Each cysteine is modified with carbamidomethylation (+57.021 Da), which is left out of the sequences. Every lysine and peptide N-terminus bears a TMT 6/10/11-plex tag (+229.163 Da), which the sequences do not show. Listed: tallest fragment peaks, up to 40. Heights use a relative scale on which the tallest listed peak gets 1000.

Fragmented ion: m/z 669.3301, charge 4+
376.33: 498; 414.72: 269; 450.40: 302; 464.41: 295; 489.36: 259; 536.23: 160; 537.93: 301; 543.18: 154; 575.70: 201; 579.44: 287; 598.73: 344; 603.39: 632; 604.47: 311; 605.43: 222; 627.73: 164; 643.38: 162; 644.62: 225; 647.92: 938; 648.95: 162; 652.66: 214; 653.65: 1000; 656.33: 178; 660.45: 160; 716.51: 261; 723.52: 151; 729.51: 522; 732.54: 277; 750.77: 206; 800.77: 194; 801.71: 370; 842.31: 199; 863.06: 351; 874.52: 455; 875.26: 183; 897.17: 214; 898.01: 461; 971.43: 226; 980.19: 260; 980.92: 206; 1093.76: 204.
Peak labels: 376.33 [y1], 489.36 [y2], 603.39 [y3], 716.51 [y4], 750.77 [y12^2], 874.52 [y14^2], 656.33 [b3], 414.72 [b5^2], 464.41 [b6^2], 537.93 [b7^2], 652.66 [b10^2], 863.06 [b14^2], 980.19 [b16^2], 1093.76 [b18^2], 643.38 [b10-H2O^2], 604.47 [y3+i]
Candidates: {"CEHDGVM[Oxidation]TGANGEVSFINIK + a sodium ion in place of a proton (+21.982 Da) (site open)": "probable"}
Measured neutral mass: 2673.291 Da

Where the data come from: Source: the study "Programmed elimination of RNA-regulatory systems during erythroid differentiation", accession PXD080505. Species listed for the study: Homo sapiens and Mus musculus. The sample: material: sorted blood reticulocytes; method: TMT multiplexed, SPS-MS3 with FAIMS; fraction: BPRP fraction 03. Enzyme used for proteolysis: trypsin. Spectra were acquired by CID fragmentation. Low-resolution MS/MS; allow 0.5 m/z on fragment masses.